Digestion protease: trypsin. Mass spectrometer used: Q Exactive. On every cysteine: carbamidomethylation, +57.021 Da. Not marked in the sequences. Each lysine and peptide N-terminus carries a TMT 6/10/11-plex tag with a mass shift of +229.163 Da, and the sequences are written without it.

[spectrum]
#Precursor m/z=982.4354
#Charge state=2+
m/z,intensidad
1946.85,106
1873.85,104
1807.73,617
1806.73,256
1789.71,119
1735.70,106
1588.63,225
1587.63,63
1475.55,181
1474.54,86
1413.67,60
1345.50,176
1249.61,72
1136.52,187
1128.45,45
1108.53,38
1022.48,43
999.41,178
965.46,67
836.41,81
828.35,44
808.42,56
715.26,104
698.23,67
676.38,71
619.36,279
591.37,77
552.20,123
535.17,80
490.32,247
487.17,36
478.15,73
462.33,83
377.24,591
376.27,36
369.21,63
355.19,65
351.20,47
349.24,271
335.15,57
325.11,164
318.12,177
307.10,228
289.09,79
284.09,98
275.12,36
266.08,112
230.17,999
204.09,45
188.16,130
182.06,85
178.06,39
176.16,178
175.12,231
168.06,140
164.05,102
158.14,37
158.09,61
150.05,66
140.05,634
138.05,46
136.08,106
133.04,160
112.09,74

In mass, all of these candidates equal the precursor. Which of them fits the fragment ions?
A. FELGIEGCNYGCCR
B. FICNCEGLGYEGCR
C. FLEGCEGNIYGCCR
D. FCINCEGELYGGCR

Chosen: C (FLEGCEGNIYGCCR). Matching the b and y ions to the spectrum gives 10 for A, 6 for B, 19 for C and 4 for D.

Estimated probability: 0.99
Matched peaks: 175.12: y1, 335.15: y2, 552.20: y4, 715.26: y5, 828.35: y6, 999.41: y8, 1128.45: y9, 1345.50: y11, 1474.54: y12, 1587.63: y13, 377.24: b1, 490.32: b2, 619.36: b3, 676.38: b4, 836.41: b5, 965.46: b6, 1022.48: b7, 1136.52: b8, 1249.61: b9, 158.09: y1-NH3, 318.12: y2-NH3, 478.15: y3-NH3, 535.17: y4-NH3, 698.23: y5-NH3, 349.24: a1, 462.33: a2, 591.37: a3, 808.42: a5, 1108.53: a8, 112.09: imm. R-NH3, 133.04: imm. C(cam), 136.08: imm. Y, 230.17: intact tag